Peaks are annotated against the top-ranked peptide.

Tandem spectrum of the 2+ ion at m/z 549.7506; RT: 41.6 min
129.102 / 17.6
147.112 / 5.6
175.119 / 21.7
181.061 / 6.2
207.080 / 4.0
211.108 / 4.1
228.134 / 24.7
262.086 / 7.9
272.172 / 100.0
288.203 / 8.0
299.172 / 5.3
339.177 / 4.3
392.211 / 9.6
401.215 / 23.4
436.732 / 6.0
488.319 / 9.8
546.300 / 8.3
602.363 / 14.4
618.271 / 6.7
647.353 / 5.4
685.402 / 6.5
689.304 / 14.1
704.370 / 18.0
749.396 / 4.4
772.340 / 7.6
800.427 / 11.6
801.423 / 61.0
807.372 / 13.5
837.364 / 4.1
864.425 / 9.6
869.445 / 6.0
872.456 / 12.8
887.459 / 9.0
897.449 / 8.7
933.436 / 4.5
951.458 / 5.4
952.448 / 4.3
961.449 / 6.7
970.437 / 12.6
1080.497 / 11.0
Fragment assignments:
| m/z | ion |
|---|---|
| 175.119 | y1+ |
| 288.203 | y2+ |
| 488.319 | y4+ |
| 602.363 | y5+ |
| 749.396 | y6+ |
| 864.425 | y7+ |
| 951.458 | y8+ |
| 685.402 | y6-CH4SO+ |
| 800.427 | y7-CH4SO+ |
| 887.459 | y8-CH4SO+ |
| 207.080 | a2+ |
Proposed peptide: M[+15.9949]SDM[+15.9949]NSILR
Probability correct: 0.99
Modified residues: oxidation on M1 and oxidation on M4
Chemical formula: C42H75N13O17S2
Calculated mass: 1097.4845 Da
Share of listed intensity explained: 20%
Cleavages seen: 7 of 8
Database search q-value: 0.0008
Order not fixed by the main ion series: S6-I7

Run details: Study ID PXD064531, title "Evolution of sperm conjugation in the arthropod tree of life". Recorded for this sample: organism: Cuerna striata; material: spermatostyles (pooled from several males); extract: SDS-PAGE gel slice, in-gel tryptic digest; fraction: gel slice 3. The peptides result from digestion with trypsin. Data acquired on Orbitrap Fusion Lumos.